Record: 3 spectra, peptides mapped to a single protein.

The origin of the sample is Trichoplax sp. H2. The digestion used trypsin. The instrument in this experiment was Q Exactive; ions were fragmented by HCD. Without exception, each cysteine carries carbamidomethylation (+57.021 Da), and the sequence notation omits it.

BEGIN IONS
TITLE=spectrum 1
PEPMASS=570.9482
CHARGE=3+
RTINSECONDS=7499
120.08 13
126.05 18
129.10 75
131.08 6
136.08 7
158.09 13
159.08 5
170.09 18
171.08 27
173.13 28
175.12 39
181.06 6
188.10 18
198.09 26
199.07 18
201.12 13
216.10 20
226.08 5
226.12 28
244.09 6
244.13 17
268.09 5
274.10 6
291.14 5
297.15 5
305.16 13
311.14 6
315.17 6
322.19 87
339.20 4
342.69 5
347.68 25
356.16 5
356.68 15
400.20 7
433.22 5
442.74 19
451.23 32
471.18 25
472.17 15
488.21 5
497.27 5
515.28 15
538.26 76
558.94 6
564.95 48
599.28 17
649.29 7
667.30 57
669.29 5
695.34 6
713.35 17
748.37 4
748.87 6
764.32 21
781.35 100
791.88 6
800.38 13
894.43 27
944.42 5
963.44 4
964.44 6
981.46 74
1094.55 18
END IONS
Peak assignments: 175.12: y(1) | 322.19: y(2) | 451.23: y(3) | 226.12: y(3)^2+ | 538.26: y(4) | 667.30: y(5) | 781.35: y(6) | 894.43: y(7) | 981.46: y(8) | 1094.55: y(9) | 748.37: y(13)^2+ | 791.88: y(14)^2+ | 216.10: b(2) | 695.34: b(13)^2+ | 158.09: y(1)-NH3 | 305.16: y(2)-NH3 | 433.22: y(3)-H2O | 649.29: y(5)-H2O | 764.32: y(6)-NH3 | 963.44: y(8)-H2O | 964.44: y(8)-NH3 | 198.09: b(2)-H2O | 199.07: b(2)-NH3 | 356.16: b(4)-H2O | 471.18: b(5)-H2O | 472.17: b(5)-NH3 | 599.28: b(6)-H2O | 713.35: b(7)-NH3 | 356.68: b(7)-H2O^2+ | 800.38: b(8)-NH3 | 400.20: b(8)-H2O^2+ | 188.10: a(2) | 564.95: parent-H2O^3+ | 131.08: internal SA-CO | 159.08: internal SA | 173.13: internal IS-CO | 201.12: internal IS | 226.08: internal NE-H2O | 244.09: internal NE | 244.13: internal DK | 274.10: internal SAD | 315.17: internal ADK | 120.08: immonium F | 748.87: y(13)^2+ iso1
Peptide: QSSADKISLNESEFR - very high, 99%

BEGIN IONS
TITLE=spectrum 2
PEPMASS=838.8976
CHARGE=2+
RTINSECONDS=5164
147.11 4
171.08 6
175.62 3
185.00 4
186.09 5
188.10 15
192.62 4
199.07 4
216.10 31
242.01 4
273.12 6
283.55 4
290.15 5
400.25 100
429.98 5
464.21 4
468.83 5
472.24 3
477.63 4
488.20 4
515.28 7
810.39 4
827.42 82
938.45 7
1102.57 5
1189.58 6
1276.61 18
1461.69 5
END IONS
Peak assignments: 147.11: y(1) | 400.25: y(4) | 515.28: y(5) | 827.42: y(8) | 1189.58: y(11) | 1276.61: y(12) | 1461.69: y(14) | 216.10: b(2) | 273.12: b(3) | 488.20: b(5) | 810.39: y(8)-NH3 | 938.45: y(9)-NH3 | 199.07: b(2)-NH3 | 188.10: a(2) | 186.09: internal GQ
Peptide: NTGQSSFQPSQDPGVK - very high, 99%

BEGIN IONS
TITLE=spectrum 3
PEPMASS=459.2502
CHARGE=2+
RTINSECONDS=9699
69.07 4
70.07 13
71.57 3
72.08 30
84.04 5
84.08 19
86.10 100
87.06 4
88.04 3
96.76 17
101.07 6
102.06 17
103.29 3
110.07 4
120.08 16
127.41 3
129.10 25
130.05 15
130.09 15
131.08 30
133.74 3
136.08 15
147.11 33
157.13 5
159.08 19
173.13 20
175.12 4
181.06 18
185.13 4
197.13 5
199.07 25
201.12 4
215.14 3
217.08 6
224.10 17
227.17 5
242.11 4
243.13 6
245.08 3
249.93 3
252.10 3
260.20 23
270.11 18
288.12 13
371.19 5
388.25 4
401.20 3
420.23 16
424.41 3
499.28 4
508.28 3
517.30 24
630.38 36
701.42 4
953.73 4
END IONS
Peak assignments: 147.11: y(1) | 260.20: y(2) | 388.25: y(3) | 517.30: y(4) | 630.38: y(5) | 701.42: y(6) | 130.05: b(1) | 217.08: b(2) | 288.12: b(3) | 401.20: b(4) | 129.10: y(1)-H2O | 130.09: y(1)-NH3 | 499.28: y(4)-H2O | 199.07: b(2)-H2O | 270.11: b(3)-H2O | 102.06: a(1) | 131.08: internal SA-CO | 157.13: internal AL-CO | 159.08: internal SA | 185.13: internal AL | 215.14: internal LE-CO | 243.13: internal LE | 371.19: internal LEQ | 84.04: immonium E-H2O | 84.08: immonium K-NH3 | 86.10: immonium L/I | 101.07: immonium Q
Peptide: [+42.0106]-SSALEQIK - very high, 99%

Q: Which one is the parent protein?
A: Transaldolase (TRIADDRAFT_38460, B3SBL6, Trichoplax adhaerens).

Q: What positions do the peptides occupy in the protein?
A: SSALEQIK (2-9), NTGQSSFQPSQDPGVK (190-205), QSSADKISLNESEFR (271-285).

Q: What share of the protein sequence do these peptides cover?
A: Together they cover 39 out of 321 residues (12%).